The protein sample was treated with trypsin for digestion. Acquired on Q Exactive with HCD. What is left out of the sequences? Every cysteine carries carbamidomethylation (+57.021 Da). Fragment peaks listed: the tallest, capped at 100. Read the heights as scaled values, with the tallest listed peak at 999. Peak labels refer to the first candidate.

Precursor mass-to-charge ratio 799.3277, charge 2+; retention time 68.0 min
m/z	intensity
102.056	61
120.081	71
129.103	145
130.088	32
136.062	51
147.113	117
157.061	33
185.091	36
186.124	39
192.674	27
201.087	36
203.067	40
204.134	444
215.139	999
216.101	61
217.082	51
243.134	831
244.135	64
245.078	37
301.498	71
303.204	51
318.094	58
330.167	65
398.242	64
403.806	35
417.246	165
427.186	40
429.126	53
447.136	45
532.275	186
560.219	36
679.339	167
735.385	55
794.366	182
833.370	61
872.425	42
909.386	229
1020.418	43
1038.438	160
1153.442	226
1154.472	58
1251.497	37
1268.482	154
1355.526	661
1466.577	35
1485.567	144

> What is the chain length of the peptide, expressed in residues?
14 residues in total.

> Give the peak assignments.
147.113 y1 | 204.134 y2 | 303.204 y3 | 417.246 y4 | 532.275 y5 | 679.339 y6 | 794.366 y7 | 909.386 y8 | 1038.438 y9 | 1268.482 y11 | 1355.526 y12 | 243.134 b2 | 330.167 b3 | 560.219 b5 | 129.103 y1-H2O | 130.088 y1-NH3 | 186.124 y2-H2O | 1020.418 y9-H2O | 427.186 b4-H2O | 215.139 a2 | 203.067 internal SD | 217.082 internal ES | 245.078 internal DE | 318.094 internal SDD | 447.136 internal ESDD | 102.056 immonium E | 120.081 immonium F

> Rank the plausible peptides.
IESDDEDDFDNVGK, probability 99%

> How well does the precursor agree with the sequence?
The calculated m/z equals 799.3286; accordingly, the error equals -1.2 ppm.